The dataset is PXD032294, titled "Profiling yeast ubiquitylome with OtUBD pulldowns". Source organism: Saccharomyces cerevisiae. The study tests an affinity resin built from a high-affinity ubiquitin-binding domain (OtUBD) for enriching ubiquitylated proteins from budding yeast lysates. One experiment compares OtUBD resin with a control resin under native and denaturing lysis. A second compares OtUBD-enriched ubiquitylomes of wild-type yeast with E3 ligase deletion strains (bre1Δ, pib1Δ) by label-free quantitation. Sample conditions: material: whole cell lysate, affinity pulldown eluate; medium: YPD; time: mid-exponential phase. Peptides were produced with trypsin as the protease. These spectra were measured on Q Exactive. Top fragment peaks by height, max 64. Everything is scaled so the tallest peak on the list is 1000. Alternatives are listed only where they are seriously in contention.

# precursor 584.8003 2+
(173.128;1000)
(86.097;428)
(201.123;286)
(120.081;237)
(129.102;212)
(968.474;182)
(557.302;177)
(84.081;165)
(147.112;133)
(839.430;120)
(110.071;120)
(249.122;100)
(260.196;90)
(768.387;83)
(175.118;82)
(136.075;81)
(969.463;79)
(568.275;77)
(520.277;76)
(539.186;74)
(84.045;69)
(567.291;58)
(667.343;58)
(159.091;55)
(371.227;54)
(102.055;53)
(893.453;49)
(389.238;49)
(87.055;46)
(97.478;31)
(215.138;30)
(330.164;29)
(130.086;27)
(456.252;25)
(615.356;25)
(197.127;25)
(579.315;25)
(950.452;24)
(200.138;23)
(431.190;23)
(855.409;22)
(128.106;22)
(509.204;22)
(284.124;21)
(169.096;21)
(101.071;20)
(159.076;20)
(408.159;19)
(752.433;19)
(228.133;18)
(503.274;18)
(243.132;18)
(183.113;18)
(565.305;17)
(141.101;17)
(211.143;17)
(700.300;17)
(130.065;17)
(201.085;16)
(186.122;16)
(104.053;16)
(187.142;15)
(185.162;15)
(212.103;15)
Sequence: SLEATFMELK
Conf.: almost certain, 99%
Formula: C52H85N11O17S
Mass error: +1.3 ppm
Backbone bonds with an ion: 8 of 9
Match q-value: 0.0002
Species: Saccharomyces cerevisiae
Residues the ladder does not order: S1-L2
Marked peaks: 84.05 imm. E-H2O | 84.08 imm. K-NH3 | 86.10 imm. L/I | 102.06 imm. E | 104.05 imm. M | 120.08 imm. F | 129.10 y1-H2O | 130.09 y1-NH3 | 147.11 y1 | 173.13 a2 | 183.11 b2-H2O | 201.09 internal-EA | 201.12 b2 | 215.14 internal-LE-CO | 243.13 internal-LE | 249.12 internal-TF | 260.20 y2 | 330.16 b3 | 371.23 y3-H2O | 389.24 y3 | 408.16 internal-FME | 509.20 internal-TFME | 520.28 y4 | 667.34 y5 | 768.39 y6 | 839.43 y7 | 968.47 y8